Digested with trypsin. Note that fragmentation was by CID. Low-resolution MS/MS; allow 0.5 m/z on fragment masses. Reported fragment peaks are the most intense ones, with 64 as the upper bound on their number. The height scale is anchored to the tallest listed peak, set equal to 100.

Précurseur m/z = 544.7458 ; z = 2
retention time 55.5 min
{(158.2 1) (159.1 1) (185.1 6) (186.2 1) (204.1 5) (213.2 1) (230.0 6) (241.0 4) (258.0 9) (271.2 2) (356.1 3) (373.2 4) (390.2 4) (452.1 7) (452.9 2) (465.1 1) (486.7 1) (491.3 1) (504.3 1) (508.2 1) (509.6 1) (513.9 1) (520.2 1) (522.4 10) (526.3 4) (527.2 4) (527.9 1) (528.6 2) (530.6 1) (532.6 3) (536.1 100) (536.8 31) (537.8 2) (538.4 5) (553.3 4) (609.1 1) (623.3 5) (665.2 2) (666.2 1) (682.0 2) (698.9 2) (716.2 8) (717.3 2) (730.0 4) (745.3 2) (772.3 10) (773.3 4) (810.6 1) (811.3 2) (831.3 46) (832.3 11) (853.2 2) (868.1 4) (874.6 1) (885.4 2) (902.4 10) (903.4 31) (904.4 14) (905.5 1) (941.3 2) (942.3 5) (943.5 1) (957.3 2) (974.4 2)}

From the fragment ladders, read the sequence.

The 2+ precursor ion, m/z 544.7458, has neutral mass 1087.477 Da.

From the C-terminus, the y series, with water plus one proton (19.018) as its origin:
y2 204.1: +185.1 = possibly A + N, or G + K/Q (order not shown)
y3 390.2: +186.1 = W
y4 553.3: +163.1 = Y
y5 716.2: +162.9 = Y
y6 831.3: +115.1 = D
y7 902.4: +71.1 = A
Remaining mass between the last y ion and MH+: 186.1 = W

b ladder from the N-terminus, baseline proton = 1.007:
b2 258.0: +257.0 = possibly A + W, or E + K/Q, or R + T (order not shown)
b? 942.3: +684.3 = unidentified residues
What remains between the final b ion and the whole peptide (MH+, less water)? 128.2 = K/Q

Between the cleavages of b 942.3 and y 204.1, by the precursor mass: 56.9 = G

The spectrum matches WADYYWGK, whose calculated mass is 1087.476 Da. The masses do not tell K from Q, so that choice is not read from the ladders.

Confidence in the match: almost certain, 99%
Fragment annotation: 204.1 -> y2, 390.2 -> y3, 553.3 -> y4, 716.2 -> y5, 831.3 -> y6, 902.4 -> y7, 258.0 -> b2, 942.3 -> b7, 230.0 -> a2, 717.3 -> y5 isotope, 832.3 -> y6 isotope, 943.5 -> b7 isotope